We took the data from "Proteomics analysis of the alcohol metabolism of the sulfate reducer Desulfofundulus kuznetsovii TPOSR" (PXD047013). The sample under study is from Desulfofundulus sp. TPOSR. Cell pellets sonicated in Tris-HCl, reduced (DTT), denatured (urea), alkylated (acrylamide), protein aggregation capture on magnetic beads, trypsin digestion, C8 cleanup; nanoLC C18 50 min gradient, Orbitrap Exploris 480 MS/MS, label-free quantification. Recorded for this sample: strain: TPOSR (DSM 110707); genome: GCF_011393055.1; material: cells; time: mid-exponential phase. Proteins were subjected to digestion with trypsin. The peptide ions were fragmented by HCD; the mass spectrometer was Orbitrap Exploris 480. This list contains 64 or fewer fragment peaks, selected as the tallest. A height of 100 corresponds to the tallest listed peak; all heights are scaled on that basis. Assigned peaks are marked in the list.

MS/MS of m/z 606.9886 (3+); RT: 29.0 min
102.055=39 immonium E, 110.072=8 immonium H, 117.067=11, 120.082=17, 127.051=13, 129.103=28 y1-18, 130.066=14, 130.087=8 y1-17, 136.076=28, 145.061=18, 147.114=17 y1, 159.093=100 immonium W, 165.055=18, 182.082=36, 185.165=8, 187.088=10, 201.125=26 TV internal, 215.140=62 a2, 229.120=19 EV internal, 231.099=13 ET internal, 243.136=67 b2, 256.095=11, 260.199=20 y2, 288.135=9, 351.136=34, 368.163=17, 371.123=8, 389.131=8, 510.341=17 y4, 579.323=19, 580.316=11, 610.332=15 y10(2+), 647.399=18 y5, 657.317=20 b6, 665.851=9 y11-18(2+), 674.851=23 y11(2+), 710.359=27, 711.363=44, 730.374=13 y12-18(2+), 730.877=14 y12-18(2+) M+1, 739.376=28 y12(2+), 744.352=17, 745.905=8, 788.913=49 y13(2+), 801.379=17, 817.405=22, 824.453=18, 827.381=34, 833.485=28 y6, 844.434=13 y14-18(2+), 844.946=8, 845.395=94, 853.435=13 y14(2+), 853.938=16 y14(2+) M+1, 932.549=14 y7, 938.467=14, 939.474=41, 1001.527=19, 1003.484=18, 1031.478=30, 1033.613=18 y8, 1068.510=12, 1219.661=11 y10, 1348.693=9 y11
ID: LEVEEGETVWHHILK - confident
Calculated mass: 1817.9312 Da; Share of listed intensity explained: 51%; Backbone bonds with an ion: 13 of 14; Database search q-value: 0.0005; Protein: Uncharacterized protein (SAMN02745219_01645, A0A1M6G6D5); Precursor neutral mass: 1817.944 Da